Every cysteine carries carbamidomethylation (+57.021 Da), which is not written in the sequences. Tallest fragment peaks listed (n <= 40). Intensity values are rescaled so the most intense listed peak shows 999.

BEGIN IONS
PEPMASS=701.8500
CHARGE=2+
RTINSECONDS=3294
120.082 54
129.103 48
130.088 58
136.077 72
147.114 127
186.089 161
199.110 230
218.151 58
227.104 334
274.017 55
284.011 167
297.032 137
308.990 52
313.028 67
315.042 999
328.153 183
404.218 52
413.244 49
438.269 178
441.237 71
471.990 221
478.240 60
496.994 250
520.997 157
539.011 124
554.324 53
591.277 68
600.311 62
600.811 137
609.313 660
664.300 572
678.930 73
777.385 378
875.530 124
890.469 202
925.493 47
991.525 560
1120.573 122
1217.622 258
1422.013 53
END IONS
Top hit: ANPETLLGEMEAK (probable, 90%)
Elemental formula: C59H99N15O22S | Calculated monoisotopic mass: 1401.6810 Da | Precursor error: +3.2 ppm | Share of listed intensity explained: 60% | Cleavages seen: 9 of 12 | Protein's organism: Homo sapiens | Measured neutral mass: 1401.685 Da | Residues whose order the peaks leave open: A1-N2, G8-E9, M10-E11
Fragment annotation: {"147.114": "y1", "218.151": "y2", "478.240": "y4", "664.300": "y6", "777.385": "y7", "890.469": "y8", "991.525": "y9", "1120.573": "y10", "1217.622": "y11", "609.313": "y11 2+", "186.089": "b2", "129.103": "y1-H2O", "130.088": "y1-NH3", "600.311": "y11-H2O 2+", "600.811": "y11-NH3 2+", "199.110": "PE-CO internal", "227.104": "PE internal", "328.153": "PET internal", "413.244": "LLGE internal", "441.237": "PETL internal", "554.324": "PETLL internal"}

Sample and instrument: The sample under study is from Homo sapiens. Ions fragmented via HCD.